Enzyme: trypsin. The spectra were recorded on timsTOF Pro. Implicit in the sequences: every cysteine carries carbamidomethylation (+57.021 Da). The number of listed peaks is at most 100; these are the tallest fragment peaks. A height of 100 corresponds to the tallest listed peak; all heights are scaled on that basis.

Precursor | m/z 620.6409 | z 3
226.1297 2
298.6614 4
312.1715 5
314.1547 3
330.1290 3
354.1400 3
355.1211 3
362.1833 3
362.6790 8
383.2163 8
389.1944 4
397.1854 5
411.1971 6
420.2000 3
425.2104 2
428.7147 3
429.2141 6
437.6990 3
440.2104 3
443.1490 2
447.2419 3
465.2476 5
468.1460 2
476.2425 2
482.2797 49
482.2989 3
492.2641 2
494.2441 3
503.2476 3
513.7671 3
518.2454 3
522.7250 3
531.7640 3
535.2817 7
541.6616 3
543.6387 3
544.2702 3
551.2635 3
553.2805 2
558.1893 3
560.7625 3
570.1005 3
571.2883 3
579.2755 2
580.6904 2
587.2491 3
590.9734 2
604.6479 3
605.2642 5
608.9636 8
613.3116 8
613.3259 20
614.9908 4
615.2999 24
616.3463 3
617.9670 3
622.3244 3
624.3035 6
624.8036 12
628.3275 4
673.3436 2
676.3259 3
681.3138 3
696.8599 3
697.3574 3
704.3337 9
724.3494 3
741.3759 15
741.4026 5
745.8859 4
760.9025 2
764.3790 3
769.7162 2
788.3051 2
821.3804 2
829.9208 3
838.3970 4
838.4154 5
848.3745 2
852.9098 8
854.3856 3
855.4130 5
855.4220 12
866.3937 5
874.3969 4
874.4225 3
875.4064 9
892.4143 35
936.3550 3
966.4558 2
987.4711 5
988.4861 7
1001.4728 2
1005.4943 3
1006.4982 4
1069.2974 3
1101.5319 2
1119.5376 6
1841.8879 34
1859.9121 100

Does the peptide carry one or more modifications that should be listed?
Yes. On the peptide: cyclisation to pyroglutamate on the N-terminus.

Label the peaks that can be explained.
383.2163 is y(3) +AHR, 482.2797 is y(4) +V, 613.3259 is y(5) +M, 741.3759 is y(6) +Q, 855.4220 is y(7) +N, 535.2817 is y(9)^2 +TI, 628.3275 is y(11)^2 +VS, 696.8599 is y(12)^2 +H, 355.1211 is b(4), 605.2642 is b(6) +LH, 704.3337 is b(7) +V, 892.4143 is b(9) +ST, 1005.4943 is b(10) +I, 503.2476 is b(10)^2, 1119.5376 is b(11) +N, 624.3035 is b(12)^2 +Q, 465.2476 is y(4)-NH3, 724.3494 is y(6)-NH3, 362.6790 is y(6)-NH3^2, 838.3970 is y(7)-NH3, 476.2425 is y(8)-NH3^2, 587.2491 is b(6)-H2O, 874.3969 is b(9)-H2O, 437.6990 is b(9)-H2O^2, 987.4711 is b(10)-H2O, 988.4861 is b(10)-NH3, 494.2441 is b(10)-H2O^2, 1101.5319 is b(11)-H2O, 551.2635 is b(11)-H2O^2, 615.2999 is b(12)-H2O^2, 681.3138 is b(13)-NH3^2, 1859.9121 is precursor, 425.2104 is internal HVST, 697.3574 is y(12)^2 isotope

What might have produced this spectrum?
(-17.03)-QGADLHVSTINQMVAHR
Est. probability: 0.99

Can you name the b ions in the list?
b4, b6, b7, b9, b10, b11 and b12.

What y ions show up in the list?
y3, y4, y5, y6, y7, y9, y11 and y12.